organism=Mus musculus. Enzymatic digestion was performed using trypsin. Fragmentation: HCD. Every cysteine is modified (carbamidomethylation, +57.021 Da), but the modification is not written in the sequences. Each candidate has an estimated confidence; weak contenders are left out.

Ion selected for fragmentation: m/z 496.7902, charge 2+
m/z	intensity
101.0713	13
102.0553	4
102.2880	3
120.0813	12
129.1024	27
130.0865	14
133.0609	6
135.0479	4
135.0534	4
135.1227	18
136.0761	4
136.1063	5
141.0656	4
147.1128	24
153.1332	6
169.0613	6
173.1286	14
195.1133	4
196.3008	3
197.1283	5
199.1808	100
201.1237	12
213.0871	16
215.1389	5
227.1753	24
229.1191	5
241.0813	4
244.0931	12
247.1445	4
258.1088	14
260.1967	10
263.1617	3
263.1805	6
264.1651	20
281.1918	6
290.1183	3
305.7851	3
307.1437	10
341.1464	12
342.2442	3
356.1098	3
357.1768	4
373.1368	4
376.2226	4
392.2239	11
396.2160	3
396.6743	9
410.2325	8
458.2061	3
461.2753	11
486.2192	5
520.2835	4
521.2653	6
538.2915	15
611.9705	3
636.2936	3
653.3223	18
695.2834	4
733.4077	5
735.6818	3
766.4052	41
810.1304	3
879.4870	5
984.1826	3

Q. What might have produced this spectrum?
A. LLLDQEQK[Label:13C(6)] (99%)

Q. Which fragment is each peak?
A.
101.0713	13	Imm-Q
102.0553	4	Imm-E
102.2880	3	?
120.0813	12	?
129.1024	27	?
130.0865	14	?
133.0609	6	?
135.0479	4	?
135.0534	4	?
135.1227	18	y1-H2O
136.0761	4	?
136.1063	5	y1-NH3
141.0656	4	?
147.1128	24	?
153.1332	6	y1
169.0613	6	?
173.1286	14	?
195.1133	4	?
196.3008	3	?
197.1283	5	?
199.1808	100	a2
201.1237	12	internal LD-CO
213.0871	16	?
215.1389	5	?
227.1753	24	b2
229.1191	5	internal LD
241.0813	4	?
244.0931	12	internal DQ
247.1445	4	?
258.1088	14	internal QE
260.1967	10	?
263.1617	3	?
263.1805	6	y2-H2O
264.1651	20	y2-NH3
281.1918	6	y2
290.1183	3	?
305.7851	3	?
307.1437	10	?
341.1464	12	?
342.2442	3	?
356.1098	3	?
357.1768	4	internal LDQ
373.1368	4	internal DQE
376.2226	4	?
392.2239	11	y3-H2O
396.2160	3	?
396.6743	9	?
410.2325	8	y3
458.2061	3	?
461.2753	11	?
486.2192	5	internal LDQE
520.2835	4	y4-H2O
521.2653	6	y4-NH3
538.2915	15	y4
611.9705	3	?
636.2936	3	y5-NH3
653.3223	18	y5
695.2834	4	?
733.4077	5	?
735.6818	3	?
766.4052	41	y6
810.1304	3	?
879.4870	5	y7
984.1826	3	?

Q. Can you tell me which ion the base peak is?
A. The signal at m/z 199.1808 corresponds to a2, namely the first 2 residues (LL), charge 1+, minus CO.

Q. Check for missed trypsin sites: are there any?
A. No.

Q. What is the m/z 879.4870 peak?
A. m/z 879.4870 = y7; the last 7 residues (LLDQEQK), charge 1+.